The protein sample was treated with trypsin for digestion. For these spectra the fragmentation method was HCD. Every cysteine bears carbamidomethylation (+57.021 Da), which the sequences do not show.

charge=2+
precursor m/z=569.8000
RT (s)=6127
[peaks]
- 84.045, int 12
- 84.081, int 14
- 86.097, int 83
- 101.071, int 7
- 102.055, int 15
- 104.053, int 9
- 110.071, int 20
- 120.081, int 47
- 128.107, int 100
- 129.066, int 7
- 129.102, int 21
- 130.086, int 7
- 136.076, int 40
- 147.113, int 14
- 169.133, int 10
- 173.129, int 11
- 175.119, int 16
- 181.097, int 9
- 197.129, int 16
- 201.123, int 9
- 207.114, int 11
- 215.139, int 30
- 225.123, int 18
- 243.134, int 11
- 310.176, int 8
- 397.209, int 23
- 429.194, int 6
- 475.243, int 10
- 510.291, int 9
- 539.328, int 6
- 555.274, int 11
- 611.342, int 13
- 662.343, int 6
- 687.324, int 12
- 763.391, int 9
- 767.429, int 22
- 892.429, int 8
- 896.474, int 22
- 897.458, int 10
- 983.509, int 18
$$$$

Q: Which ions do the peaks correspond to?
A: 147.113 [y1 +K], 310.176 [y2 +Y], 397.209 [y3 +S], 510.291 [y4 +I], 611.342 [y5 +T], 767.429 [y7 +GV], 896.474 [y8 +E], 983.509 [y9 +S], 243.134 [b2 +(+42.01)-LS], 429.194 [b4 +EG], 129.102 [y1-18], 130.086 [y1-17], 225.123 [b2-18], 128.107 [a1], 215.139 [a2], 173.129 [internal VT-28], 201.123 [internal VT], 84.045 [Imm-E-18], 84.081 [Imm-K-17], 86.097 [Imm-L/I], 102.055 [Imm-E], 136.076 [Imm-Y]

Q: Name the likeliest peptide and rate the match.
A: (+42.01)-LSEGVTISYK
Confidence: 0.99